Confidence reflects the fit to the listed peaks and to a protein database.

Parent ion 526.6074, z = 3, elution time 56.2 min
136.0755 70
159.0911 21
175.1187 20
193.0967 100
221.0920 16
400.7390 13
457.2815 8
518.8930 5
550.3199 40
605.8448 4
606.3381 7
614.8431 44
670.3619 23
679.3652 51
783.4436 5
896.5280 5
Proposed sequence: GYEEWLLNEIRR, probability 50%; else GYEEWLLNELRR, probability 50%
Measured neutral mass: 1576.800 Da
Peak labels for the first candidate: 193.0967 = a2, 136.0755 = immonium Y, 679.3652 = y10^2+, 614.8431 = y9^2+, 550.3199 = y8^2+, 670.3619 = y5-NH3, 159.0911 = immonium W, 175.1187 = y1, 221.0920 = b2, 400.7390 = y6^2+, 457.2815 = y7^2+, 783.4436 = y6-NH3, 896.5280 = y7-NH3

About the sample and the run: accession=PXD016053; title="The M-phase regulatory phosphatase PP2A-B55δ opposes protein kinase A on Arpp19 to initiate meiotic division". Sample origin: Xenopus laevis. Proteins trypsin-digested overnight, desalted on ZipTip C18; nanoLC (50 cm PepMap C18, 98 min gradient) on Q Exactive Plus, full scan 70,000 resolution, HCD Top20 data-dependent MS/MS. The protein sample was treated with trypsin for digestion. Analysis was carried out on Q Exactive Plus.